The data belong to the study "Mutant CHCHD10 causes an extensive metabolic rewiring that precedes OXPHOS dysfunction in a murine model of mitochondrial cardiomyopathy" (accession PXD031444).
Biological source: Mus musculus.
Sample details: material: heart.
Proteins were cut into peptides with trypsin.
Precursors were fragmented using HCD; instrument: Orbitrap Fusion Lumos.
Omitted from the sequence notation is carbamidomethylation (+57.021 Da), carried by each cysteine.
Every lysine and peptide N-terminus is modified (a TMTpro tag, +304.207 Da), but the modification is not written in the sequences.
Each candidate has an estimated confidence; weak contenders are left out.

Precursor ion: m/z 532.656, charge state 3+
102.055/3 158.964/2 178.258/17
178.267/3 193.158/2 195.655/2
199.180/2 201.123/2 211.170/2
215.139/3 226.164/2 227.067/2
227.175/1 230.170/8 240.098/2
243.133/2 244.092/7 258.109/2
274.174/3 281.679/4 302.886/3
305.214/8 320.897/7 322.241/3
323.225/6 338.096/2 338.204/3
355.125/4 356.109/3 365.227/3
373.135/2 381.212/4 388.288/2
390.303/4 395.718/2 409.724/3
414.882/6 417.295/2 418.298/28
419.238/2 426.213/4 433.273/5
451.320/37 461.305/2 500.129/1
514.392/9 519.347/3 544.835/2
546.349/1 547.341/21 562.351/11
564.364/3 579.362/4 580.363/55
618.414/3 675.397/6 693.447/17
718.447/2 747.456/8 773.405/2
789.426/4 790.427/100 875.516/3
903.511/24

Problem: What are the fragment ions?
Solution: y1 +K (451.320), y1++ (226.164), y2 +E (580.363), y3 +L (693.447), b1 +I (418.298), b2 +E (547.341), b3 +Q (675.397), b4 +D (790.427), b5 +L (903.511), y2-H2O (562.351), y2-H2O++ (281.679), b4-NH3 (773.405), a1 (390.303), a2 (519.347), a5 (875.516), int LL-CO (199.180), int LE-CO (215.139), int LL (227.175), int EQ-H2O (240.098), int LE (243.133), int QD (244.092), int EQ (258.109), int EQD-H2O (355.125), int EQD (373.135), imm E (102.055), whole tag (305.214)

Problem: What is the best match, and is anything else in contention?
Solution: IEQDLLEK
Confidence: 99%